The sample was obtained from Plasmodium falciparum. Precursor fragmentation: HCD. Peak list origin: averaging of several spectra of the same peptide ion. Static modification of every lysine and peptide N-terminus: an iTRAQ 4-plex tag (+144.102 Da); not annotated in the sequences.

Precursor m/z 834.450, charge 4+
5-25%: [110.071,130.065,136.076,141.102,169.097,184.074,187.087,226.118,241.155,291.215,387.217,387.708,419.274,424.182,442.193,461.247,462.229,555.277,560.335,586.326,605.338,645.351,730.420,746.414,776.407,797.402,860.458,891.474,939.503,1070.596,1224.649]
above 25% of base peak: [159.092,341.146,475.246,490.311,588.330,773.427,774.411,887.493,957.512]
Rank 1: AMQLWLPAGDTLLEMIVTHLPSPADAQK (fairly confident, 90%)
Intensity explained: 81%
Peak assignments: [(110.071, "imm. H"), (141.102, "int. PA-CO"), (159.092, "imm. W"), (169.097, "int. PA"), (226.118, "int. PAG"), (291.215, "y1"), (341.146, "int. PAGD"), (387.217, "y6 2+"), (419.274, "y2"), (442.193, "int. PAGDT"), (475.246, "b3"), (490.311, "y3"), (555.277, "int. PAGDTL"), (560.335, "a4"), (588.330, "b4"), (605.338, "y4"), (746.414, "a5"), (773.427, "y6"), (774.411, "b5"), (860.458, "y7"), (887.493, "b6"), (939.503, "y8-H2O"), (957.512, "y8"), (1070.596, "y9"), (1224.649, "y22 2+")]